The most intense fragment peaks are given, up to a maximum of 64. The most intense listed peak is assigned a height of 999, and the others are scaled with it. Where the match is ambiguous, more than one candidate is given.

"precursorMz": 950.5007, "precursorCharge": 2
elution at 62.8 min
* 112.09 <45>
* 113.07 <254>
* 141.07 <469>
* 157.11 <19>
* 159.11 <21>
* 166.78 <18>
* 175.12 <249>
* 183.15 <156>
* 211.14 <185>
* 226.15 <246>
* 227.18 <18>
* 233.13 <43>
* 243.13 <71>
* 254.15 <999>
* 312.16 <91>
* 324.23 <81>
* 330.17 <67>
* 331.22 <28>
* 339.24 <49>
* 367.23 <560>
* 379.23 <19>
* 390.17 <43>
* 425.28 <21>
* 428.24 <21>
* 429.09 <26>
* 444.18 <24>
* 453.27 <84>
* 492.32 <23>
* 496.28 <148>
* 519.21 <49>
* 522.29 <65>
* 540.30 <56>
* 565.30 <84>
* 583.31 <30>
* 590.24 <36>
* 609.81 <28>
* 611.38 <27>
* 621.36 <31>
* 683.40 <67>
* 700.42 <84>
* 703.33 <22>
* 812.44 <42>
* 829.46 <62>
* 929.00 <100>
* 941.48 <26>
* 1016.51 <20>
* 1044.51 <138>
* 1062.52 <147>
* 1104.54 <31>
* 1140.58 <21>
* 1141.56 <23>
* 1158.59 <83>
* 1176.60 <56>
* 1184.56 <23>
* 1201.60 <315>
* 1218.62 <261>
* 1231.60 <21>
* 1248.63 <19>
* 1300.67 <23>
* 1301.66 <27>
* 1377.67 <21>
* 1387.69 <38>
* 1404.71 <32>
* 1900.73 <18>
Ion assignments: y(1) +R = 175.12, y(2) +R = 331.22, y(6) = 700.42, y(7) +E = 829.46, y(10) +PYE = 1218.62, y(10)^2 = 609.81, y(12) +SV = 1404.71, b(1) +[Carbamyl]-P = 141.07, b(2) +L = 254.15, b(3) +L = 367.23, b(4) +E = 496.28, b(5) +S = 583.31, y(1)-H2O = 157.11, y(3)-NH3 = 428.24, y(6)-NH3 = 683.40, y(7)-NH3 = 812.44, y(9)-NH3 = 1104.54, y(10)-NH3 = 1201.60, y(11)-NH3 = 1300.67, y(12)-NH3 = 1387.69, b(5)-H2O = 565.30, a(1) = 113.07, a(2) = 226.15, a(3) = 339.24, int LL = 227.18, int LE = 243.13, int LES-H2O = 312.16, int LES = 330.17, int PYE = 390.17, int PYEE = 519.21, int PYEEA = 590.24, int PYEEAL = 703.33, imm. R-NH3 = 112.09
Top hit: [Carbamyl]-PLLESVPYEEALANRR (99%)
PTMs: carbamylation on the N-terminus | Molecular formula: C83H134N24O27 | Matched intensity: 74% | Source protein: Protein phosphatase 1 regulatory subunit 21 (PPP1R21, Q6ZMI0) | Location: 534-549 | Organism: Homo sapiens | Observed mass: 1898.987 Da | Order taken from the database: P7-E9, A11-N14

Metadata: Material from Homo sapiens was analysed. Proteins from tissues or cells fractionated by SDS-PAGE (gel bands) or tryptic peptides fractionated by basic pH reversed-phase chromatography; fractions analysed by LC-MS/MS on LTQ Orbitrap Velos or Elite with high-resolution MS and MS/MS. Sample details: clinical group: histologically normal; time: adult; material: CD4+ T cells; extract: basic reversed-phase peptide fractionation; method: basic reversed-phase fractionation, LTQ Orbitrap Velos; fraction: 12. Enzymatic digestion was performed using trypsin. Fragmentation | HCD.